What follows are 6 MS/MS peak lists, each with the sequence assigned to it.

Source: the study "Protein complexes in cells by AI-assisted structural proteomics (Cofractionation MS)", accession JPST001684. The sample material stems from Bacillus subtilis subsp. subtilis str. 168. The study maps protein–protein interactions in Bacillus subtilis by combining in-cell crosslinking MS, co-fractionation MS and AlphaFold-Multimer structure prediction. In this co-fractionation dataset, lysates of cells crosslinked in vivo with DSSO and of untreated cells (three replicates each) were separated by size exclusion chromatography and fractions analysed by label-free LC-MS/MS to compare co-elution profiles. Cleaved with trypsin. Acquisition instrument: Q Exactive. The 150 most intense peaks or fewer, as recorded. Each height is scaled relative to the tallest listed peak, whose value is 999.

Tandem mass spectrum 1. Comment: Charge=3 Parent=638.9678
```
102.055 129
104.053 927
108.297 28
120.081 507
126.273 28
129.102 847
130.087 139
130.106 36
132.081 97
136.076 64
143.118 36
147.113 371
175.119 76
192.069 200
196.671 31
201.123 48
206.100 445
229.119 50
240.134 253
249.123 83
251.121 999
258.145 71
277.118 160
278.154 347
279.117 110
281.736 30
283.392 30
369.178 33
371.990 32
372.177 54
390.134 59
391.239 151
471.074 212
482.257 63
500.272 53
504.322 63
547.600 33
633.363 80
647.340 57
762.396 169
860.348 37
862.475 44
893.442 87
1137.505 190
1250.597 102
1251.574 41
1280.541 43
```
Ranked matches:
- MFEEKLDEMEELLMK: 99%
Calculated mass: 1913.8825 Da | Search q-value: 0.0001 | From protein: Oligopeptidase PepF (pepF, O31605) | Residues: 652-666
Labelled peaks: 102.055 = Imm-E | 104.053 = Imm-M | 120.081 = Imm-F | 129.102 = y1-H2O | 130.087 = y1-NH3 | 130.106 = y1-H2O isotope | 147.113 = y1 | 201.123 = internal LD-CO | 229.119 = internal LD | 240.134 = internal EK-H2O | 249.123 = internal FE-CO | 251.121 = a2 | 258.145 = internal EK | 277.118 = internal FE | 278.154 = y2 | 279.117 = b2 | 372.177 = internal EEL | 390.134 = internal EME | 391.239 = y3 | 500.272 = internal EEKL | 504.322 = y4 | 633.363 = y5 | 762.396 = y6 | 893.442 = y7 | 1137.505 = y9 | 1250.597 = y10

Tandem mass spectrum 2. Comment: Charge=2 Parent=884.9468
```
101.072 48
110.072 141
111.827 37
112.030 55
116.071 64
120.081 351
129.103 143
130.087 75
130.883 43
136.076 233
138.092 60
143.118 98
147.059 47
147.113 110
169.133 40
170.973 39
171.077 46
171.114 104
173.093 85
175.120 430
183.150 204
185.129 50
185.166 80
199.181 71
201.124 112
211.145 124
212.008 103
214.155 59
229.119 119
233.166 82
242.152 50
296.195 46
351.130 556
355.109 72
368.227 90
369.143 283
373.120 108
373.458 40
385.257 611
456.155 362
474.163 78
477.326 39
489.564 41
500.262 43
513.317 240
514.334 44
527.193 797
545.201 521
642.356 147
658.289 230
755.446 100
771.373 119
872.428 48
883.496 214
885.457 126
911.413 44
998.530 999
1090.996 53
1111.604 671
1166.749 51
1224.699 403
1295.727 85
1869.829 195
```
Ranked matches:
- [-17.0265]-QSC[+71.0371]TALIDQLEQPIR: 90%
From protein: Succinate dehydrogenase iron-sulfur subunit (sdhB, P08066) | Residues: 82-96
Labelled peaks: 101.072 = Imm-Q | 171.077 = a2 | 173.093 = internal TA | 175.120 = y1 | 183.150 = internal PI-CO | 185.129 = internal AL | 201.124 = internal ID-CO | 211.145 = internal PI | 214.155 = internal QL-CO | 229.119 = internal ID | 242.152 = internal QL | 355.109 = b3-H2O | 368.227 = y3-NH3 | 373.120 = b3 | 385.257 = y3 | 456.155 = b4-H2O | 474.163 = b4 | 513.317 = y4 | 527.193 = b5-H2O | 545.201 = b5 | 642.356 = y5 | 658.289 = b6 | 755.446 = y6 | 771.373 = b7 | 998.530 = y8 | 1111.604 = y9 | 1224.699 = y10 | 1295.727 = y11

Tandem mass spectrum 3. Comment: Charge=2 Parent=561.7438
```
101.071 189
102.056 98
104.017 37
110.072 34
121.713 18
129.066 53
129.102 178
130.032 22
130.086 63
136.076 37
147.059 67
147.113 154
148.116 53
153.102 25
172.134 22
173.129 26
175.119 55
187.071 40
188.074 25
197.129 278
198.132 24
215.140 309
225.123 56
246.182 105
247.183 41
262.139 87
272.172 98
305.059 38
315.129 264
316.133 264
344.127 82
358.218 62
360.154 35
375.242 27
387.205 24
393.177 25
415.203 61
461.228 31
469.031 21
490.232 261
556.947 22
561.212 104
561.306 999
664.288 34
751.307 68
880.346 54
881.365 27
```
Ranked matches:
- EIESC[+71.0371]PMDK: 90%
From protein: Zinc-specific metallo-regulatory protein (zur, P54479) | Residues: 103-111
Labelled peaks: 102.056 = a1 | 129.102 = y1-H2O | 130.086 = y1-NH3 | 147.113 = y1 | 215.140 = a2 | 225.123 = b2-H2O | 262.139 = y2 | 344.127 = internal PMD | 393.177 = y3 | 490.232 = y4 | 664.288 = y5 | 751.307 = y6 | 880.346 = y7

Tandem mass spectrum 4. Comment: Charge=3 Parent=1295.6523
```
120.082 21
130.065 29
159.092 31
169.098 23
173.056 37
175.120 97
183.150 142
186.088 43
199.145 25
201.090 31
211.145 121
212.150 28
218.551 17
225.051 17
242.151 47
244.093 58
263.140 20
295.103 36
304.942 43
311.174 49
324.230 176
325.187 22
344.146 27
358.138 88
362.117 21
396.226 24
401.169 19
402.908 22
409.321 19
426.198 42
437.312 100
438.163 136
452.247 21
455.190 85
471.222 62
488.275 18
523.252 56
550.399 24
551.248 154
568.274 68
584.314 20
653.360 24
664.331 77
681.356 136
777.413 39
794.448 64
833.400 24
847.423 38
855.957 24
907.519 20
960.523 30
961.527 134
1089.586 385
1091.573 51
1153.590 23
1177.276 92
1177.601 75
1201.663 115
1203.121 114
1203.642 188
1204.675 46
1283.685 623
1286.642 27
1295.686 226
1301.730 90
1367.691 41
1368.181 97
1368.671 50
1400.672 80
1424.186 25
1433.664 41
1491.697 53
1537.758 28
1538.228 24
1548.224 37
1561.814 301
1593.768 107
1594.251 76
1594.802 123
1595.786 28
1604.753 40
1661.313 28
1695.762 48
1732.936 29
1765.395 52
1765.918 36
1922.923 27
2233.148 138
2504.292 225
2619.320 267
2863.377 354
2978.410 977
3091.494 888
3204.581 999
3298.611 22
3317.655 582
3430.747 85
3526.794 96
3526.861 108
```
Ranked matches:
- GDANPILLIDEDDVTAGHAASVGRVDPIQLYYLMSR: 90%
Calculated mass: 3883.9415 Da | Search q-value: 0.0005 | From protein: Iron-sulfur cluster assembly protein SufD (sufD, O32165) | Residues: 361-396
Labelled peaks: 173.056 = b2 | 175.120 = y1 | 183.150 = internal PI-CO | 186.088 = internal AN | 211.145 = internal PI | 212.150 = internal PI isotope | 242.151 = internal IQ | 244.093 = b3 | 324.230 = internal PIL | 325.187 = internal NPI | 358.138 = b4 | 396.226 = internal ANPI | 437.312 = internal PILL | 438.163 = b5-NH3 | 455.190 = b5 | 550.399 = internal PILLI | 551.248 = b6-NH3 | 568.274 = b6 | 653.360 = a7 | 664.331 = b7-NH3 | 681.356 = b7 | 777.413 = b8-NH3 | 794.448 = b8 | 847.423 = y14-NH3++ | 855.957 = y14++ | 907.519 = b9 | 1203.121 = y22++ | 1283.685 = y10 | 1367.691 = y25++ | 1368.181 = y25++ isotope | 1537.758 = y28-NH3++ | 1593.768 = y29-H2O++ | 2233.148 = y20 | 2504.292 = y23 | 2619.320 = y24 | 2863.377 = y26 | 2978.410 = y27 | 3091.494 = y28 | 3204.581 = y29 | 3317.655 = y30 | 3430.747 = y31

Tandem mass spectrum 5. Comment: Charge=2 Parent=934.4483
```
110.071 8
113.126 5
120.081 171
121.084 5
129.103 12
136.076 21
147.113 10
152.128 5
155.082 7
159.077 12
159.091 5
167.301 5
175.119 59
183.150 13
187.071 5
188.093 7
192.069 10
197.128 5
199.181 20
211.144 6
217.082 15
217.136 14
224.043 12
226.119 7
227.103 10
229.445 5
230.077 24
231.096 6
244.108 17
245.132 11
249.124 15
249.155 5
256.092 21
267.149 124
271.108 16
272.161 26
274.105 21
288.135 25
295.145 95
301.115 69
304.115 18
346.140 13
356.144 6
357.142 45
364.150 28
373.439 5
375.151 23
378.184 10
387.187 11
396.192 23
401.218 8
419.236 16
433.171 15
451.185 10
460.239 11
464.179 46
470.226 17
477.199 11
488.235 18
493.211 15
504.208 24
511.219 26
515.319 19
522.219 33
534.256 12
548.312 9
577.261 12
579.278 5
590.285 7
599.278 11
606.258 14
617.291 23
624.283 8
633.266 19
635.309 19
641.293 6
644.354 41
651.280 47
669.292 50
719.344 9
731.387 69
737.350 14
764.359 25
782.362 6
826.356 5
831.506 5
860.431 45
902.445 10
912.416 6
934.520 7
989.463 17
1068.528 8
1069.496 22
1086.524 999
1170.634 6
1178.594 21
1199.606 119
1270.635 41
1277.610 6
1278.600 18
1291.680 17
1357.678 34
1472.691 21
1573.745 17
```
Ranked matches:
- FFTDSALPEESPQMLR: 99%
Calculated mass: 1866.8822 Da | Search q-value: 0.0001 | From protein: 2-succinyl-5-enolpyruvyl-6-hydroxy-3-cyclohexene-1-carboxylate synthase (menD, P23970) | Residues: 131-146
Labelled peaks: 120.081 = Imm-F | 121.084 = Imm-F isotope | 159.077 = internal SA | 175.119 = y1 | 183.150 = internal LP-CO | 211.144 = internal LP | 217.082 = internal TD | 217.136 = internal ML-CO | 226.119 = internal PQ | 227.103 = internal PE | 245.132 = internal ML | 249.124 = internal FT | 256.092 = internal DSA-H2O | 267.149 = a2 | 272.161 = internal SAL | 274.105 = internal DSA | 295.145 = b2 | 304.115 = internal TDS | 346.140 = internal FTD-H2O | 356.144 = internal PEE | 364.150 = internal FTD | 375.151 = internal TDSA | 378.184 = b3-H2O | 387.187 = internal DSAL | 396.192 = b3 | 451.185 = internal FTDS | 493.211 = b4-H2O | 511.219 = b4 | 641.293 = a6 | 644.354 = y5 | 651.280 = b6-H2O | 669.292 = b6 | 731.387 = y6 | 764.359 = b7-H2O | 782.362 = b7 | 860.431 = y7 | 989.463 = y8 | 1068.528 = y9-H2O | 1069.496 = y9-NH3 | 1086.524 = y9 | 1199.606 = y10 | 1270.635 = y11 | 1357.678 = y12 | 1472.691 = y13 | 1573.745 = y14

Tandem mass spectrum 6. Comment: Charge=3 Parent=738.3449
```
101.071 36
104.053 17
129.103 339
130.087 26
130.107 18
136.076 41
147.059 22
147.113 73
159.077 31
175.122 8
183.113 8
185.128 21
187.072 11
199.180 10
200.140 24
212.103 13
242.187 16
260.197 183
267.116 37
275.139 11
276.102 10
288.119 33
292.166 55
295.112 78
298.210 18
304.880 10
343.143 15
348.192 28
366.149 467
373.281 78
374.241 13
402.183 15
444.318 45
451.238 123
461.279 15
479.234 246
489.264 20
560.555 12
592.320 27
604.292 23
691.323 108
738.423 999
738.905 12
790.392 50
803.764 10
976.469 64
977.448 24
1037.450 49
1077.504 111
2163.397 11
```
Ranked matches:
- YKPNMTC[+71.0371]QVTGEVSDDNLK: 90%
From protein: Transition state regulatory protein AbrB (abrB, P08874) | Residues: 50-68
Labelled peaks: 101.071 = Imm-Q | 104.053 = Imm-M | 129.103 = y1-H2O | 130.087 = y1-NH3 | 130.107 = y1-H2O isotope | 136.076 = Imm-Y | 147.113 = y1 | 242.187 = y2-H2O | 260.197 = y2 | 275.139 = b2-NH3 | 288.119 = internal TGE | 292.166 = b2 | 343.143 = internal PNM | 374.241 = y3 | 402.183 = internal C[+71.0371]QV | 489.264 = y4 | 604.292 = y5 | 691.323 = y6 | 790.392 = y7 | 976.469 = y9 | 1037.450 = b8 | 1077.504 = y10